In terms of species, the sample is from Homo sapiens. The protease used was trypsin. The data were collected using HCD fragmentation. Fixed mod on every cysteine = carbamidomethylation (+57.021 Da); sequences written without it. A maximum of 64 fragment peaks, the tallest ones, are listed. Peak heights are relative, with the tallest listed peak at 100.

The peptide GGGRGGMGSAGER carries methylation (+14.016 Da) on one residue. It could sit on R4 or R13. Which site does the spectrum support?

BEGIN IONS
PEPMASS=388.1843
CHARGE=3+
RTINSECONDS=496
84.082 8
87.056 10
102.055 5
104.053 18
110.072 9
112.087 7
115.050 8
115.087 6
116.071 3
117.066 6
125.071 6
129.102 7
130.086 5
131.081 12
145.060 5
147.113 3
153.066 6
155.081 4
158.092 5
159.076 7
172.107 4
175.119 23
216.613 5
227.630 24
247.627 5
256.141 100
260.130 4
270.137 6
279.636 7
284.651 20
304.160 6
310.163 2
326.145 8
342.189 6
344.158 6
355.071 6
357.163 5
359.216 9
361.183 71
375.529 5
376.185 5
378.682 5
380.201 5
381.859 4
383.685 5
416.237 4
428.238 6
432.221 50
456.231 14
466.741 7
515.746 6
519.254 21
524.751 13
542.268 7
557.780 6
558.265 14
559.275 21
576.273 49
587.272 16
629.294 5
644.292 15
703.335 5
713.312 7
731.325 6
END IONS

Agreement with y_3 at 361.183, y_4 at 432.221 and y_6 at 576.273 is found for R4 but not for R13. site: R4 | peptide: GGGR[Methyl]GGMGSAGER.

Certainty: very high, 99%
Marked peaks: y_3 (361.183), y_4 (432.221), y_6 (576.273), y_1 (175.119), a_7 (559.275), y_5 (519.254), imm. M (104.053), b_7 (587.272), b_8 (644.292), b_6 (456.231), y_6-H2O (558.265), y_11++ (524.751), internal SA-CO (131.081), a_2 (87.056), b_2 (115.050), y_6-H2O++ (279.636), imm. R-NH3 (112.087), b_9-H2O (713.312), internal SA (159.076), b_9 (731.325), y_2 (304.160), internal GS-CO (117.066), y_11-H2O++ (515.746), a_6 (428.238), y_3-NH3 (344.158), b_4 (342.189), y_1-NH3 (158.092), b_9-H2O++ (357.163), y_4++ (216.613), internal GS (145.060), imm. E (102.055), a_9 (703.335), y_5++ (260.130)